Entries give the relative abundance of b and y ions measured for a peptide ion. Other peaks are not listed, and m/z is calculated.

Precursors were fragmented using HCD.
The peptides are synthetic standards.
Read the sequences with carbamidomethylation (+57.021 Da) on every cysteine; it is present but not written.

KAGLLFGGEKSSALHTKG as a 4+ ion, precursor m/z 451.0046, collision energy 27
200.139 4 b2
204.134 8 y2
221.624 19 y4^2+
278.166 6 y5^2+
305.182 17 y3
370.245 25 b4
372.200 8 y11^3+
391.207 21 y12^3+
400.717 6 y8^2+
437.245 2 b9^2+
440.230 38 y13^3+
442.241 38 y4
464.764 8 y9^2+
477.925 12 y14^3+
483.329 56 b5
499.612 2 b15^3+
515.619 4 y15^3+
529.285 4 y10^2+
534.626 12 y16^3+
555.325 4 y5
557.796 17 y11^2+
558.305 33 y17^3+
586.307 100 y12^2+
588.325 4 b12^2+
623.843 10 b13^2+
630.397 6 b6
659.841 71 y13^2+
680.385 4 b14^2+
713.394 4 y7
716.383 27 y14^2+
772.925 4 y15^2+
800.426 6 y8
801.436 8 y16^2+
873.483 2 b9

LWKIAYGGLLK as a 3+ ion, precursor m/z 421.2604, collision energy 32
147.113 35 y1
187.144 3 y3^2+
215.655 1 y4^2+
244.166 2 y5^2+
260.197 38 y2
300.171 16 b2
325.697 3 y6^2+
373.281 9 y3
428.266 22 b3
430.302 16 y4
481.805 20 y9^2+
487.324 77 y5
541.350 8 b4
574.845 8 y10^2+
612.387 7 b5
650.387 44 y6
721.424 83 y7
834.508 100 y8
889.493 9 b8
962.603 12 y9
1002.577 3 b9

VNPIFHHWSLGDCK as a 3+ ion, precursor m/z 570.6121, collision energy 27
147.113 2 y1
214.119 19 b2
307.143 16 y2
479.192 3 y4
501.727 4 y8^2+
570.256 6 y9^2+
592.276 3 y5
643.790 18 y10^2+
679.308 7 y6
700.332 8 y11^2+
702.346 2 b12^2+
748.859 100 y12^2+
805.880 6 y13^2+
865.387 6 y7
1002.446 6 y8
1139.505 3 y9
1286.573 2 y10

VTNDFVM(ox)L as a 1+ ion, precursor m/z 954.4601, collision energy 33
201.123 31 b2
279.137 87 y2
315.166 10 b3
378.206 40 y3
430.193 100 b4
525.274 5 y4
577.262 83 b5
676.330 21 b6
823.365 4 b7